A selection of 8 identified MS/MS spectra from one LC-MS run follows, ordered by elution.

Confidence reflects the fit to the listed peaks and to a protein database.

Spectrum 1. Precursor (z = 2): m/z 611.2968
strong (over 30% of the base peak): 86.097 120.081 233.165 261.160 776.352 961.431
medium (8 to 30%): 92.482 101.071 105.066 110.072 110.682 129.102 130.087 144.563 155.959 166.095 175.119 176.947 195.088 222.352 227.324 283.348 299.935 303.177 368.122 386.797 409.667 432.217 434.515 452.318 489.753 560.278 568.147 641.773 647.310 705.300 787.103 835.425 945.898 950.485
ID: LFGQESQEQR, very strong, 99%
Precursor mass error: +0.4 ppm
Observed mass: 1220.579 Da
Assignments: 86.097 L/I immonium | 101.071 Q immonium | 120.081 F immonium | 175.119 y1 | 233.165 a2 | 261.160 b2 | 303.177 y2 | 432.217 y3 | 560.278 y4 | 647.310 y5 | 776.352 y6 | 961.431 y8

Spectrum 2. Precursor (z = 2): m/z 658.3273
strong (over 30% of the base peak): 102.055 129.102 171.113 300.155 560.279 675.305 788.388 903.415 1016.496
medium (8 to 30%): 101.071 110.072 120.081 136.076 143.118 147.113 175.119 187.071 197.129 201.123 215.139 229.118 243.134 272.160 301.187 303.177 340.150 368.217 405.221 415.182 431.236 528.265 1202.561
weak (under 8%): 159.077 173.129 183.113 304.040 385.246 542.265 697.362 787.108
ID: LGELDLDEQQR, very strong, 99%
Precursor mass error: -1.1 ppm
Observed mass: 1314.640 Da
Assignments: 101.071 Q immonium | 102.055 E immonium | 143.118 a2 | 159.077 internal GE-CO | 171.113 b2 | 175.119 y1 | 187.071 internal GE | 201.123 internal LD-CO | 215.139 internal EL-CO | 229.118 internal LD | 243.134 internal EL | 272.160 a3 | 300.155 b3 | 303.177 y2 | 415.182 internal GELD | 431.236 y3 | 528.265 b5 | 542.265 y4-H2O | 560.279 y4 | 675.305 y5 | 788.388 y6 | 903.415 y7 | 1016.496 y8 | 1202.561 y10

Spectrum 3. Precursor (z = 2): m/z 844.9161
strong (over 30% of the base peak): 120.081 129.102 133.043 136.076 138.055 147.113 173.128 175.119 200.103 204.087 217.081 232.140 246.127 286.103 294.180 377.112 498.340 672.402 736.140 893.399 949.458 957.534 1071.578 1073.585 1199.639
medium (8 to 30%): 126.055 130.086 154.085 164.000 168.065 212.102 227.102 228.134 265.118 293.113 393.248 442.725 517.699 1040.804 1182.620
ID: SEC[+57.0215]LQNIGDSSPLIR, very strong, 99%
Precursor mass error: -1.4 ppm
Observed mass: 1687.818 Da
Assignments: 133.043 C(cam) immonium | 175.119 y1 | 217.081 b2 | 377.112 b3 | 498.340 y4 | 672.402 y6 | 957.534 y9 | 1071.578 y10 | 1182.620 y11-NH3 | 1199.639 y11

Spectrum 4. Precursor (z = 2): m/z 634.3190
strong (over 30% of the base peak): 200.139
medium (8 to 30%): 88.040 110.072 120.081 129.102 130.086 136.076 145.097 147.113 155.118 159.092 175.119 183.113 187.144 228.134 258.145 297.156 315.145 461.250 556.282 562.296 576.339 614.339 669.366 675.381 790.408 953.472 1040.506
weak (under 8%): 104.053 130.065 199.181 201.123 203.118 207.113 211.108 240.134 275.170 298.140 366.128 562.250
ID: NLSYDLTWQK, very strong, 99%
Precursor mass error: -0.8 ppm
Observed mass: 1266.623 Da
Assignments: 88.040 D immonium | 129.102 y1-H2O | 130.086 y1-NH3 | 136.076 Y immonium | 147.113 y1 | 159.092 W immonium | 183.113 internal LS-H2O | 200.139 a2 | 201.123 internal LS | 211.108 b2-NH3 | 228.134 b2 | 258.145 y2-NH3 | 275.170 y2 | 297.156 b3-H2O | 298.140 b3-NH3 | 315.145 internal WQ | 366.128 internal SYD | 461.250 y3 | 562.296 y4 | 675.381 y5 | 790.408 y6 | 953.472 y7 | 1040.506 y8

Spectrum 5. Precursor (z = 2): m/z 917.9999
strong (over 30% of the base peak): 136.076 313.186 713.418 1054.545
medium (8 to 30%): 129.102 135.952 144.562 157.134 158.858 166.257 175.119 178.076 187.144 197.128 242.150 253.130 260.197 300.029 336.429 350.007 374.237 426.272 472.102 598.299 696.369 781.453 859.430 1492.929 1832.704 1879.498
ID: ALQIQNIPEDPVEQLK, strong, 90%
Precursor mass error: +0.9 ppm
Observed mass: 1833.985 Da
Assignments: 129.102 y1-H2O | 157.134 a2 | 197.128 internal PV | 242.150 internal LQ | 260.197 y2 | 313.186 b3 | 426.272 b4 | 696.369 y12-H2O++ | 713.418 y6 | 781.453 b7 | 1054.545 y9

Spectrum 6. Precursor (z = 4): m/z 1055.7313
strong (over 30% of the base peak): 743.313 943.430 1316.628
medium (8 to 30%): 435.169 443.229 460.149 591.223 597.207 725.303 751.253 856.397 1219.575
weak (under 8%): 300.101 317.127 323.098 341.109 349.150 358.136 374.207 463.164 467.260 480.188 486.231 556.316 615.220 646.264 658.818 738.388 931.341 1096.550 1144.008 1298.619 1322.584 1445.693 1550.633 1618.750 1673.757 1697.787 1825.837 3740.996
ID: QMGYQC[+57.0215]YLNFFDLRDPQQIEDNQPYLSIPC[+57.0215]SDHK, strong, 90%
Precursor mass error: +2.1 ppm
Observed mass: 4218.896 Da
Assignments: 300.101 b3-NH3 | 317.127 b3 | 349.150 internal GYQ | 358.136 internal DNQ | 374.207 internal PYL | 460.149 internal PC[+57.0215]SD | 463.164 b4-NH3 | 467.260 internal PQQI | 480.188 b4 | 486.231 y4 | 591.223 b5-NH3 | 597.207 internal PC[+57.0215]SDH | 615.220 internal YQC[+57.0215]Y | 646.264 y5 | 658.818 y11++ | 725.303 y6-H2O | 743.313 y6 | 751.253 b6-NH3 | 856.397 y7 | 931.341 b7 | 943.430 y8 | 1144.008 b18-H2O++ | 1219.575 y10 | 1298.619 y11-H2O | 1316.628 y11 | 1322.584 b21-H2O++ | 1673.757 y14

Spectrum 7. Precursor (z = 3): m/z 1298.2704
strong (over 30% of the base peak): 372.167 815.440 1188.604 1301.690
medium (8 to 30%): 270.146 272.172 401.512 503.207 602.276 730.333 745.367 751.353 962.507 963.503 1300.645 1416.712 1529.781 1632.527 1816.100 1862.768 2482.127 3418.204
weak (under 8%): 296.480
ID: AHYMVQPLAYHTPDC[+57.0215]SC[+57.0215]QGFIDLPEFPFGLEPR, strong, 90%
Precursor mass error: +1.2 ppm
Observed mass: 3891.789 Da
Assignments: 272.172 y2 | 372.167 b3 | 503.207 b4 | 602.276 b5 | 730.333 b6 | 815.440 y7 | 962.507 y8 | 1188.604 y10 | 1301.690 y11 | 1416.712 y12

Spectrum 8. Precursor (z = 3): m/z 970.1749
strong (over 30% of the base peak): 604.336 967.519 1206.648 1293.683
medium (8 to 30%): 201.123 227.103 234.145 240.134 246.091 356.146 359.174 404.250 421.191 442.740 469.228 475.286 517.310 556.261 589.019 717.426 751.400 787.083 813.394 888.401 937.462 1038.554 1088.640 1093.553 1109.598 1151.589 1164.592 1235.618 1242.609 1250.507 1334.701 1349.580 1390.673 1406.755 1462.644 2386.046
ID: LGVPEEISSAVC[+57.0215]FLLSPAASYISGATLR, strong, 90%
Precursor mass error: -0.8 ppm
Observed mass: 2907.503 Da
Assignments: 201.123 internal IS | 227.103 internal PE | 240.134 internal PAA | 356.146 internal PEE | 421.191 internal C[+57.0215]FL | 469.228 internal PEEI | 517.310 y5 | 556.261 internal PEEIS | 604.336 y6 | 717.426 y7 | 967.519 y9 | 1038.554 y10 | 1109.598 y11 | 1206.648 y12 | 1242.609 b12 | 1293.683 y13 | 1406.755 y14

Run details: Sample species: Dicentrarchus labrax. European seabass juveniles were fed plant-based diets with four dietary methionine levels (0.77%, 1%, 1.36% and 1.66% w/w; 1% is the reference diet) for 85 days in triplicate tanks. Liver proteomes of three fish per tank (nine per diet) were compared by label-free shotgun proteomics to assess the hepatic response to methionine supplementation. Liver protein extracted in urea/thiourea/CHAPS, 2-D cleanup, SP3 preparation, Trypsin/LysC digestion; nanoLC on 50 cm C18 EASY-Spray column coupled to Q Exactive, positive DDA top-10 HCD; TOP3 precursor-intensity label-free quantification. Sample details: material: liver; time: 85 days of feeding. Enzyme used for proteolysis: trypsin. MS/MS acquired on Q Exactive.